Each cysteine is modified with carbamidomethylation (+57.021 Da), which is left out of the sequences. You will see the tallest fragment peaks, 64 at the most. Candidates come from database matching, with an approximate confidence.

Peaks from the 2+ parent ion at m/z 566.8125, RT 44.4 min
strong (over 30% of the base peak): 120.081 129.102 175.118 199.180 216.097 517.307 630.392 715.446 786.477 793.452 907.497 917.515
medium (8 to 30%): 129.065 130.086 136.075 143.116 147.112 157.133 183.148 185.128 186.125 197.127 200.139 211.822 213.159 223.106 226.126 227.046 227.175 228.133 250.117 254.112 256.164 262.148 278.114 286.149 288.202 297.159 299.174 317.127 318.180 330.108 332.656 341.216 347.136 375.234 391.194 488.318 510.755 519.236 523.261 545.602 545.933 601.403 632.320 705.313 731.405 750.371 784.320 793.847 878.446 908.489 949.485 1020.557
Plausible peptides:
1. TNMANLLLSR (0.99)
Modifications: none
Calculated mass: 1131.6070 Da
Error: +3.0 ppm
Matched intensity: 29%
Cleavages seen: 8 of 9
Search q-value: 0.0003
Protein: AO13 ankyrin (unc-44, Q17343)
Fragment assignments:
175.118  y(1)
216.097  b(2)
262.148  y(2)
317.127  int(NMA)
330.108  b(3)-17
341.216  int(NLL)
347.136  b(3)
375.234  y(3)
488.318  y(4)
601.403  y(5)
715.446  y(6)
786.477  y(7)
917.515  y(8)

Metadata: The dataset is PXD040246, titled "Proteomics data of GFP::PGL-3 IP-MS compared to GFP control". Material from Caenorhabditis elegans was analysed. Enzyme: trypsin. Mass spectrometer: Orbitrap Exploris 480. Fragmentation method: HCD.